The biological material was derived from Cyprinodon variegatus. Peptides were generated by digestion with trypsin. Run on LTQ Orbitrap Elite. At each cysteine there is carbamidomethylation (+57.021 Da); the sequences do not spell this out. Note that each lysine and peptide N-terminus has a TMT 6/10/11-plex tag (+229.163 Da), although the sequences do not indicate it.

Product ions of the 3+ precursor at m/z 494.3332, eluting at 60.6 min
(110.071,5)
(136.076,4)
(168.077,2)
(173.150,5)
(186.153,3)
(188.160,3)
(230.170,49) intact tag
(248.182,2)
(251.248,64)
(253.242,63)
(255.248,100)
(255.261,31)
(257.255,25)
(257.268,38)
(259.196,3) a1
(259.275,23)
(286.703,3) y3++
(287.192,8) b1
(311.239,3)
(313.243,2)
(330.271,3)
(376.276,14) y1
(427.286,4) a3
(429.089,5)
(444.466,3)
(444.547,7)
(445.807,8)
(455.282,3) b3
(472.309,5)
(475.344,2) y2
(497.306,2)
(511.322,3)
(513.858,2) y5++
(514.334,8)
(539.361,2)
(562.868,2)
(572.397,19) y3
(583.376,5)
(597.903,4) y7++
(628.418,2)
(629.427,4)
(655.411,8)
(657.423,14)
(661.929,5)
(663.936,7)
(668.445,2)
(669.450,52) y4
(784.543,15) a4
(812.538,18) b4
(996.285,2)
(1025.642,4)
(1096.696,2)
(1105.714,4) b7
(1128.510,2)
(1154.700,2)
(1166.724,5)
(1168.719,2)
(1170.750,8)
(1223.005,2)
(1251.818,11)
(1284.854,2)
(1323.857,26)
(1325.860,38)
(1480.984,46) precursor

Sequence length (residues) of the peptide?
It has 8 residues.

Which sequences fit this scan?
GPAKPPVK
Posterior probability: 99%

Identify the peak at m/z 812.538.
m/z 812.538 corresponds to b4, i.e. the first 4 residues (GPAK), charge 1+.

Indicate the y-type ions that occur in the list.
y1, y2, y3, y4, y5 and y7.

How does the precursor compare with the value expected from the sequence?
The expected m/z is 494.3321, making the error +2.2 ppm.

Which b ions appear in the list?
b1, b3, b4 and b7.